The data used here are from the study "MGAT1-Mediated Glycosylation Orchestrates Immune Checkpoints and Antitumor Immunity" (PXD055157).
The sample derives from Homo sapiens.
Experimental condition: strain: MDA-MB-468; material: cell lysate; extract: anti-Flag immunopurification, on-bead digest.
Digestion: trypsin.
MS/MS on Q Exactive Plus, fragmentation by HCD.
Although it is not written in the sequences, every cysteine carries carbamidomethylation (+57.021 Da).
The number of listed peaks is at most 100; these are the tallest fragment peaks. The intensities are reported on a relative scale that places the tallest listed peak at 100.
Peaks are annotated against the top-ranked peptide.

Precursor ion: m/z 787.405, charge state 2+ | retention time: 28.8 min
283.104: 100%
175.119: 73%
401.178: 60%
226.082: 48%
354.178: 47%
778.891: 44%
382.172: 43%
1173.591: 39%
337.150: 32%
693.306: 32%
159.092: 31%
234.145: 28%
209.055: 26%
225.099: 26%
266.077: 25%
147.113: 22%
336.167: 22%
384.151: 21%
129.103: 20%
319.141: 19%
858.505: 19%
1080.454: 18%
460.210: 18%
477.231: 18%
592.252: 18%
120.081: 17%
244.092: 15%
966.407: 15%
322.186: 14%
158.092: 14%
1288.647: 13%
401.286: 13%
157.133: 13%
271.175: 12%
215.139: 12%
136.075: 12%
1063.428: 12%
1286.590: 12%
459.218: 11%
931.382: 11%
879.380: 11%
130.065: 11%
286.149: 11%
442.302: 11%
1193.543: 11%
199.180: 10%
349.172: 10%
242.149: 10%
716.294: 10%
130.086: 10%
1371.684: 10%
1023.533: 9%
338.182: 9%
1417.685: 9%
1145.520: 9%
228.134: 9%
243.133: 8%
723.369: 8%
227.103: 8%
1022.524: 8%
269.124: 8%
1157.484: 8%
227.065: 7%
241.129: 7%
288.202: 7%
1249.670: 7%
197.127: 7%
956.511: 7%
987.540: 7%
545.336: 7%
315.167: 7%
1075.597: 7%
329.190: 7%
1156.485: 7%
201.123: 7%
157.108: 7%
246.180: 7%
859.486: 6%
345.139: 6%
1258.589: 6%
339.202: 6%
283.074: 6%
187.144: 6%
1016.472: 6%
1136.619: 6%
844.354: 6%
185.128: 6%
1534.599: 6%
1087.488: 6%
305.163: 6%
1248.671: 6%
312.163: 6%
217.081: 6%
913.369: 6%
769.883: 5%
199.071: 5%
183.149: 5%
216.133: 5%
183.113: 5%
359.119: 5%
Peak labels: 175.119 is y(1)+, 288.202 is y(2)+, 401.286 is y(3)+, 858.505 is y(8)+, 987.540 is y(9)+, 1288.647 is y(11)+, 1417.685 is y(12)+, 286.149 is b(2)+, 401.178 is b(3)+, 716.294 is b(5)+, 844.354 is b(7)+, 931.382 is b(8)+, 1286.590 is b(11)+, 157.108 is y(1)-H2O+, 158.092 is y(1)-NH3+, 271.175 is y(2)-NH3+, 269.124 is b(2)-NH3+, 384.151 is b(3)-NH3+, 913.369 is b(8)-H2O+, 1156.485 is b(10)-NH3+, 778.891 is prec-NH3++, 345.139 is int(EAGS), 159.092 is immonium W, 1157.484 is b(10)-NH3+ M+1
Peptide call: REDWEAGSLELLR (99%)
PTMs: none
Monoisotopic mass: 1572.7896 Da
Protein match: Caspase recruitment domain-containing protein 10 (CARD10, Q9BWT7)
Location: 189-201
Protein's organism: Homo sapiens
Neutral mass: 1572.795 Da
Order taken from the database: A6-G7, L9-E10